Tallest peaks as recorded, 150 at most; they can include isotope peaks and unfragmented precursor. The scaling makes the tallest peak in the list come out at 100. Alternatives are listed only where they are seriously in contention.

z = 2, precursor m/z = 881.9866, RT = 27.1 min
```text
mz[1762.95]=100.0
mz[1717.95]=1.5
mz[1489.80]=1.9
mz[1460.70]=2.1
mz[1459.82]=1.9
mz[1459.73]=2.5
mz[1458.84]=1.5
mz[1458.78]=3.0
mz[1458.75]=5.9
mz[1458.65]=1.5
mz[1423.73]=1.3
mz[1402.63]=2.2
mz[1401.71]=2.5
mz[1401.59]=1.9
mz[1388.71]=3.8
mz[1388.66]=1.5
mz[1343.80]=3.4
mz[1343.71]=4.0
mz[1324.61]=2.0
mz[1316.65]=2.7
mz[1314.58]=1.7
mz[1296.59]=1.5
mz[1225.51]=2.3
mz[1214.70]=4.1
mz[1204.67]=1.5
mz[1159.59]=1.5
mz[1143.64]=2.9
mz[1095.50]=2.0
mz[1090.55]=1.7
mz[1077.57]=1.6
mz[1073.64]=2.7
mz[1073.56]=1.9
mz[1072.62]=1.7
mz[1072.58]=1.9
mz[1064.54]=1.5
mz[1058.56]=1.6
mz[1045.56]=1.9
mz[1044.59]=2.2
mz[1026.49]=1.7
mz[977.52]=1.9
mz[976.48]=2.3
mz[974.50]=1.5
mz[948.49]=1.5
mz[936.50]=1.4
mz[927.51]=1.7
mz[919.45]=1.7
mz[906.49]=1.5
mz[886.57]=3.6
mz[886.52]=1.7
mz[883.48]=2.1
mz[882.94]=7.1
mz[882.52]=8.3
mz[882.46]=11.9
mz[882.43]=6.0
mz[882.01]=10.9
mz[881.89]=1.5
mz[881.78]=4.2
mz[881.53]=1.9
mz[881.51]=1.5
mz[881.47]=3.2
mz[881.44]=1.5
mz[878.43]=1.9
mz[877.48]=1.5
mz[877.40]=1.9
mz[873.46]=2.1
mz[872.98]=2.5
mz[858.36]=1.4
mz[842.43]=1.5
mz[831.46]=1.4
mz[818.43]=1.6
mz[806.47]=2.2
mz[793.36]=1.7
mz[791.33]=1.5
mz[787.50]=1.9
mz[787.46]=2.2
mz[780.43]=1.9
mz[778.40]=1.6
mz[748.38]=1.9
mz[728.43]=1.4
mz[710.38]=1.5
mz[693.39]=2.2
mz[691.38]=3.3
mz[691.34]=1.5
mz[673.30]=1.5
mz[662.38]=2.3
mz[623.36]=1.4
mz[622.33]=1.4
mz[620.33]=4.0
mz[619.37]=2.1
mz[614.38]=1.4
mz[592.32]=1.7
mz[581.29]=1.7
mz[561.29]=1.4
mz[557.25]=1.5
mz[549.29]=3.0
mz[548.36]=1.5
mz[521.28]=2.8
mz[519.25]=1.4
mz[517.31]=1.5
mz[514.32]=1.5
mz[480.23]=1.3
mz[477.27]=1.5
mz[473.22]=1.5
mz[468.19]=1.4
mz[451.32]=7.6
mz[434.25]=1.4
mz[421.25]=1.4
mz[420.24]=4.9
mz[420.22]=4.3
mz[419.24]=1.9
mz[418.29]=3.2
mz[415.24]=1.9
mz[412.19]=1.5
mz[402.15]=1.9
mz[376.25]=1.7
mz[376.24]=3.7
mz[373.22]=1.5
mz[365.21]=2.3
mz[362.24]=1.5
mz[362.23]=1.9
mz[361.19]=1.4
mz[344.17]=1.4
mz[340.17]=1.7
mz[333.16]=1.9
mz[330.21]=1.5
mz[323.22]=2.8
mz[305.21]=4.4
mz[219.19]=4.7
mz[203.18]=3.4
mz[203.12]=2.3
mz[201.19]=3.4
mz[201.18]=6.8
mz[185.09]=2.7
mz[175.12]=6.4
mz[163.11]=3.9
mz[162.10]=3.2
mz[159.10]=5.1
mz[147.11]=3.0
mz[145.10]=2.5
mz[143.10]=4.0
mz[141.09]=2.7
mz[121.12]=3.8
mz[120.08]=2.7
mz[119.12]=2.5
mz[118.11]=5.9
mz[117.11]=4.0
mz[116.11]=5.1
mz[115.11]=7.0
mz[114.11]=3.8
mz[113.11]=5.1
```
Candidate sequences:
1. [iTRAQ8plex]-DEAAGEVPVAFVVR: probable
PTMs: an iTRAQ 8-plex tag on the N-terminus
Calculated monoisotopic mass: 1761.9568 Da
Mass error: +1.0 ppm
Intensity explained: 19%
Bonds covered: 10 of 13
Peak labels:
113.11  tag reporter
114.11  tag reporter
115.11  tag reporter
116.11  tag reporter
117.11  tag reporter
118.11  tag reporter
119.12  tag reporter
121.12  tag reporter
175.12  y1
420.24  b1
421.25  b1 isotope
521.28  a2
549.29  b2
592.32  a3
620.33  b3
748.38  b5
787.50  y7
872.98  precursor-H2O^2+
873.46  precursor-NH3^2+
877.40  b6
886.57  y8
976.48  b7
1045.56  a8
1072.62  y10
1073.56  b8
1143.64  y11
1214.70  y12
1343.71  y13
1489.80  b12

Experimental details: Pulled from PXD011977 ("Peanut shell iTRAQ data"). The material is from Arachis hypogaea. Recorded for this sample: run type: fraction series; material: shell; extract: high-pH reversed-phase peptide fraction; itraq channels: mixed treatment conditions. Proteins were subjected to digestion with trypsin. Mass spectrometer: TripleTOF 5600.